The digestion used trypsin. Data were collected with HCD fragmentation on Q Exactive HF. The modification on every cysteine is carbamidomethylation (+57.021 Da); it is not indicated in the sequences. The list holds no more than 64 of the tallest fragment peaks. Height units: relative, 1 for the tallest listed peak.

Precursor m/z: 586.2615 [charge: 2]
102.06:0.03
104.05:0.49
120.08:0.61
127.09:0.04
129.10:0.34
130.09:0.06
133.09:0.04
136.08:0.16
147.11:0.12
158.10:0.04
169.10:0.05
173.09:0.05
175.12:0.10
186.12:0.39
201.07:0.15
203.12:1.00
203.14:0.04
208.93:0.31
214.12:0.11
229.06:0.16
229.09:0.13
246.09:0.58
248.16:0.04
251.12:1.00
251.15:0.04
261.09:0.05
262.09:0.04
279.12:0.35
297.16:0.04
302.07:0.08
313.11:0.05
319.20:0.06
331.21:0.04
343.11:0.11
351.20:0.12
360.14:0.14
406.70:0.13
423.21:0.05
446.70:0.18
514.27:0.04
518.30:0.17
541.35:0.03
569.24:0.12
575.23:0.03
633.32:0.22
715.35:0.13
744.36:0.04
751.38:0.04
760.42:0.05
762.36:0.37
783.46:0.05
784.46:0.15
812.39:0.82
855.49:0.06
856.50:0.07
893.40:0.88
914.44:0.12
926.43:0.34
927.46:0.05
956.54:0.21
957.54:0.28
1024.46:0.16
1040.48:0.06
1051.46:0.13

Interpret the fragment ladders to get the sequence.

With a charge of 2+, the precursor at m/z 586.2615 amounts to 1170.508 Da as a neutral molecule.

From the C-terminus, the y series, with water plus one proton (19.018) as its origin:
y1 147.11: +128.09 = K
y2 248.16: +101.05 = T
y3 319.20: +71.04 = A
y5 518.30: +199.10 = a gap, perhaps A + Q
y6 633.32: +115.02 = D
y7 762.36: +129.04 = E
y8 893.40: +131.04 = M
How far from the last y ion to MH+? 278.12 = a gap, perhaps F + M

These steps get as far as [gap 278.12]MED[gap 199.10]ATK, leaving the gaps open.

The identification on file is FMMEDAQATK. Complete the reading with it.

Gap 278.12 -> FM (278.109)
Gap 199.10 -> AQ (199.096)
Calculated mass 1170.505 Da; observed 1170.508 Da.

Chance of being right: 0.99
Fragment matches: [(102.06, "imm. E"), (104.05, "imm. M"), (120.08, "imm. F"), (129.10, "y1-H2O"), (130.09, "y1-NH3"), (147.11, "y1"), (248.16, "y2"), (251.12, "a2"), (279.12, "b2"), (319.20, "y3"), (518.30, "y5"), (633.32, "y6"), (744.36, "y7-H2O"), (762.36, "y7"), (893.40, "y8"), (1024.46, "y9")]